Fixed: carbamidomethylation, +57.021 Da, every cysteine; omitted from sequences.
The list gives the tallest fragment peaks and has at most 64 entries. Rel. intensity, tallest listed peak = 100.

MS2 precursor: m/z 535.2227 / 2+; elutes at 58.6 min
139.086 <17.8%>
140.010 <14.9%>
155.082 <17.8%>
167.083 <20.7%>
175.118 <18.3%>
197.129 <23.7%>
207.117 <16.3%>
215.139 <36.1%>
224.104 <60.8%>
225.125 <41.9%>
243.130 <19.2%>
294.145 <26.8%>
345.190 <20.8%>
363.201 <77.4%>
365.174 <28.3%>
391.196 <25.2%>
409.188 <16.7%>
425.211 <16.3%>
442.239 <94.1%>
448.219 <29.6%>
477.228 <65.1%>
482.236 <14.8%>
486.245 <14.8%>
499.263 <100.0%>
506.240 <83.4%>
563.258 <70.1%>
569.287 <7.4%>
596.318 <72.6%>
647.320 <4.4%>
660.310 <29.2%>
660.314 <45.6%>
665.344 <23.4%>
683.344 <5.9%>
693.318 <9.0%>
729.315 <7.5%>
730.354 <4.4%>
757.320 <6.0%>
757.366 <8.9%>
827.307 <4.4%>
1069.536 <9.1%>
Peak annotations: 175.118 y1 +R, 409.188 y3 +SM(+15.99), 506.240 y4 +P, 563.258 y5 +G, 660.314 y6 +P, 827.307 y7 +S(+79.97), 243.130 b2 +EL, 442.239 y4-CH4SO, 499.263 y5-CH4SO, 365.174 y7-H3PO4++, 225.125 b2-H2O, 215.139 a2
Top candidate: ELS(+79.97)PGPSM(+15.99)R (0.99)
Mods: phosphorylation on S3 and oxidation on M8; Formula: C40H69N12O18PS; Calculated mass: 1068.4311 Da; Precursor error: -0.2 ppm; Intensity explained: 46%; Backbone bonds with an ion: 6 of 8; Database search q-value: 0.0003; Precursor neutral mass: 1068.431 Da; Order not shown by the fragments: E1-L2, S7-M8

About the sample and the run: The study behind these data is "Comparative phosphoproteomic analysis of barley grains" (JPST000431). Experimental condition: organism: Hordeum vulgare; material: seed embryo; extract: phosphopeptide enrichment (HAMMOC). Protease used: trypsin. Run on TripleTOF 5600.